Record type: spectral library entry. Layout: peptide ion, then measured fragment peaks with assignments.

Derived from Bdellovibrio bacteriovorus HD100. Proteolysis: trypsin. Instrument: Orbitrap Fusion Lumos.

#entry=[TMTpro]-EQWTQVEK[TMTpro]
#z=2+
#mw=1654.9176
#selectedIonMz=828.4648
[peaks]
226.812 7
226.828 18
230.169 20
232.177 3
233.179 17
305.213 21 intact tag
388.287 9
406.260 11 a1
416.191 4 internal QWT
419.223 3
434.256 61 b1
450.317 3
451.284 4
451.319 64 y1
534.321 14 a2
562.313 54 b2
580.361 58 y2
643.321 3
679.429 42 y3
720.400 21 a3
745.318 3
747.399 7
748.394 44 b3
789.478 5 y4-H2O
790.464 11 y4-NH3
805.414 4
807.486 35 y4
819.461 18 precursor-H2O++
819.951 22 precursor-NH3++
831.434 7 b4-H2O
849.439 31 b4
866.472 6
880.412 4
908.534 53 y5
915.429 3
933.474 6
949.508 8 a5
959.491 10 b5-H2O
977.499 54 b5
1044.489 4
1048.570 7 a6
1065.545 6
1076.568 43 b6
1093.542 8
1094.611 23 y6
1204.655 3 y7-H2O
1205.614 37 b7
1222.667 18 y7
1223.637 5
1262.617 3
1269.635 4
1333.662 4
1341.672 5
1345.690 3
1351.712 12
1358.683 3
1423.750 10
1426.755 13
1476.773 8
1477.766 12
1481.779 9
1494.787 100
1498.795 90
1500.803 59
Assignment confidence: firm

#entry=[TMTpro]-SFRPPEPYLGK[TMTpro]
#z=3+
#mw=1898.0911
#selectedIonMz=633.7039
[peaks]
226.818 43
226.834 7
230.170 17
233.181 8
305.214 16 intact tag
323.225 7
324.156 5 internal PPE
348.211 5 b3++
388.225 11 b4-NH3++
388.289 10
392.247 9 b1
395.707 6
418.298 15
422.241 9
431.228 6 internal PYLG
451.320 38 y1
486.245 7
486.744 11
495.255 9
495.788 13
505.774 8
508.341 29 y2
509.786 16 b6++
522.356 6
550.775 6
551.271 7
592.844 6
594.292 7
598.390 8
602.849 13 y8++
621.424 15 y3
678.387 23 b3-NH3
685.420 20
695.418 8 b3
696.887 6
716.466 9
733.903 8
776.449 6
784.487 5 y4
787.502 6
798.455 9
869.485 46
869.986 100
871.991 93
881.542 20 y5
915.560 6
990.570 7 a6
1001.540 7 b6-NH3
1018.570 7 b6
1204.688 8 y8
1250.682 5
1363.774 6 a9
1391.765 5 b9
1576.828 23
1577.831 39
1584.854 33
1585.850 41
1588.865 20
1589.871 23
1605.824 9
1610.823 5
1612.857 6
1613.846 8
1617.863 5
Assignment confidence: firm

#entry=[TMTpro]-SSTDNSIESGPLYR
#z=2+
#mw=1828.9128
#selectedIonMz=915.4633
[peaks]
226.816 26
226.832 10
230.170 6
233.180 5
305.213 4 intact tag
321.155 7 y2-NH3
364.251 4 a1
392.247 11 b1
394.248 3
404.237 3
479.277 5 b2
488.283 2
505.258 2
531.291 7 y4-NH3
548.318 5 y4
568.985 3
580.325 3 b3
588.317 4 y5-NH3
605.339 8 y5
692.371 29 y6
695.352 21 b4
730.310 2
745.487 4
745.566 2
809.395 3 b5
821.413 6 y7
878.420 4 b6-H2O
893.961 3
896.429 10 b6
897.309 3
900.960 4
906.456 3 precursor-H2O++
906.960 14
954.805 3
974.960 3
981.520 4 a7
1009.516 7 b7
1010.503 3
1021.525 6 y9
1036.216 3
1135.574 26 y10
1136.577 38
1138.553 8 b8
1139.559 11 b8 13C
1180.151 3
1226.586 5
1250.597 3 y11
1251.596 6
1282.604 4 b10
1283.614 7
1351.649 4 y12
1352.649 8
1439.683 11
1483.580 3
1493.750 3
1526.708 5
1580.718 3
1598.738 5
1652.770 13
1668.779 23
1669.785 100
1673.795 59
1675.802 66
1700.782 3
Assignment confidence: firm